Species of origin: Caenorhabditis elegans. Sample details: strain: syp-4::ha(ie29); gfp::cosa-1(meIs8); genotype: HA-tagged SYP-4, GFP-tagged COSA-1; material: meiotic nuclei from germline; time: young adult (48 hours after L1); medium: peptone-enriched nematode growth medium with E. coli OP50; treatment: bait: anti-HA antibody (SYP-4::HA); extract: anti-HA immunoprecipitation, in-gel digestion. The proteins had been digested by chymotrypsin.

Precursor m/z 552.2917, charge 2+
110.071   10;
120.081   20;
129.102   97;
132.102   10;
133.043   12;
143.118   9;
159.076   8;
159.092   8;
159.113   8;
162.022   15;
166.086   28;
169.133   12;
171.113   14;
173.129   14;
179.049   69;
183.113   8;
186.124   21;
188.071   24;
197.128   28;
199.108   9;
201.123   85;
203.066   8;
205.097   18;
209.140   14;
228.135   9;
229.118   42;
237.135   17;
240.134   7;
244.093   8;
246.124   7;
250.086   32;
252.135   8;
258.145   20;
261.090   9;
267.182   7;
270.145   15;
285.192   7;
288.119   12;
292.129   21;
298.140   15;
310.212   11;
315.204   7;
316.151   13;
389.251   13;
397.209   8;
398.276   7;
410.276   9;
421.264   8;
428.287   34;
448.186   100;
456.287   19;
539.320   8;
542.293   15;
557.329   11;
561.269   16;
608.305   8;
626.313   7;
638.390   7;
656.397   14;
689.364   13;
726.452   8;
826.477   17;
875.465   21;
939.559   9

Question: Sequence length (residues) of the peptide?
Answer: A total of 10 residues.

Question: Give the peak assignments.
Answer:
179.049,y1
250.086,y2
448.186,y4
561.269,y5
689.364,y6
875.465,y8
229.118,b2
316.151,b3
656.397,b6
298.140,b3-H2O
397.209,b4-H2O
638.390,b6-H2O
201.123,a2
252.135,int(PTA-H2O)
270.145,int(PTA)
315.204,int(SVK)
428.287,int(SVKI)
133.043,C(cam) immonium

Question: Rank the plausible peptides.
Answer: VESVKIPTAC[+57.0215]
Match confidence: 0.99

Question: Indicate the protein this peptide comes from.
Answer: Vitellogenin-3 (vit-3, Q9N4J2), residues 1591 to 1600; it is shared, with other genes numbering 2.

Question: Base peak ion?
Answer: The m/z 448.186 peak is y4, meaning the last 4 residues (PTAC), charge 1+.